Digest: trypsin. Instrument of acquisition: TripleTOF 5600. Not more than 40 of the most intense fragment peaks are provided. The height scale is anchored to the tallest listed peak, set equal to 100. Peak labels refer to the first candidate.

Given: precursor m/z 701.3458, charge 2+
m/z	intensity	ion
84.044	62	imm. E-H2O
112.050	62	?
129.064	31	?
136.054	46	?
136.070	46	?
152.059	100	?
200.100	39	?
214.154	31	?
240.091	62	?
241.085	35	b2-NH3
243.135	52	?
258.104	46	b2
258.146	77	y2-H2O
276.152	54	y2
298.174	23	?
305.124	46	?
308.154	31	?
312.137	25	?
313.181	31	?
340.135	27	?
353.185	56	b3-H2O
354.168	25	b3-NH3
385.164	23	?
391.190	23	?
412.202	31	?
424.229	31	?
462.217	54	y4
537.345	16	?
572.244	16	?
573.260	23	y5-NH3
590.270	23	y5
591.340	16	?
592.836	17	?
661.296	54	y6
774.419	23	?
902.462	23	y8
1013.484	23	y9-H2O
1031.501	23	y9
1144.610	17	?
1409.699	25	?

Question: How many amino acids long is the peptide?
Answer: The peptide has 12 residues.

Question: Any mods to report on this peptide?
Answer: None to report.

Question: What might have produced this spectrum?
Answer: EQLEQLAQADEK, confident

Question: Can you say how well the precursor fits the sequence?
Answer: Compared with the calculated m/z (701.3464), the error amounts to -0.9 ppm.

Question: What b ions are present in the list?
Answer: b2.

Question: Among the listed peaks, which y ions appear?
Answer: y2, y4, y5, y6, y8 and y9.

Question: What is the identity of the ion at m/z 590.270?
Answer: m/z 590.270 is identified as y5, representing the last 5 residues (QADEK), charge 1+.